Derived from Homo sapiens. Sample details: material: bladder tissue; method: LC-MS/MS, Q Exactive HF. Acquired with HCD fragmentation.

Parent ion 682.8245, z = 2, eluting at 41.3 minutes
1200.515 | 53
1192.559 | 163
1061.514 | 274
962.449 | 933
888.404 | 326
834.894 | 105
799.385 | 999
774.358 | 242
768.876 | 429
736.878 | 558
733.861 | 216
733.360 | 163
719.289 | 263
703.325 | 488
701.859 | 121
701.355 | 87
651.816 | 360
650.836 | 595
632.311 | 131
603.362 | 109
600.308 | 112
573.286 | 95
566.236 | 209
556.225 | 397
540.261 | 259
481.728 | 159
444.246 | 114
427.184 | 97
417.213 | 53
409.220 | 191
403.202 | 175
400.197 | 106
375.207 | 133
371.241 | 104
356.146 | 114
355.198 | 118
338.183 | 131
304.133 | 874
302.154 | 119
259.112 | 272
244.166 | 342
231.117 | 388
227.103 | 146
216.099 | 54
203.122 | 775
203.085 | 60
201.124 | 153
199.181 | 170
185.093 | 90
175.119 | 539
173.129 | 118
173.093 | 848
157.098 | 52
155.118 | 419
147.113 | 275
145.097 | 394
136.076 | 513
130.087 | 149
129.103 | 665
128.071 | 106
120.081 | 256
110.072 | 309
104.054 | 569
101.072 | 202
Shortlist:
#1 TAMVYPEEAEPK - confident
Matched intensity: 57%; Protein: DNA damage-binding protein 1 (DDB1, Q16531); Location: 833-844; Species: Homo sapiens; Stretches of unproven order: T1-A2, P6-E7, A9-E10
Peak labels:
y7	799.385
y8	962.449
b3	304.133
b2	173.093
int. MV-CO	203.122
y1-H2O	129.103
imm(M)	104.054
imm(Y)	136.076
int. PEEAE	556.225
a2	145.097
int. MV	231.117
y2	244.166
y1	147.113
y9	1061.514
b7-H2O	774.358
b4	403.202
y10	1192.559
y8++	481.728
y1-NH3	130.087
int. PE	227.103
a4	375.207
int. AMV	302.154
y3-H2O	355.198
y4	444.246
int. PEE	356.146
y7++	400.197
int. PEEA	427.184
y5	573.286
int. AM	203.085
Probably mixed in: VGDGM[+15.9949]NAYMAYR, charge 2, m/z 682.29; its peaks: b2 157.098, y1 175.119, y2 338.183, y3 409.220, y4 540.261, y5 703.325, y7 888.404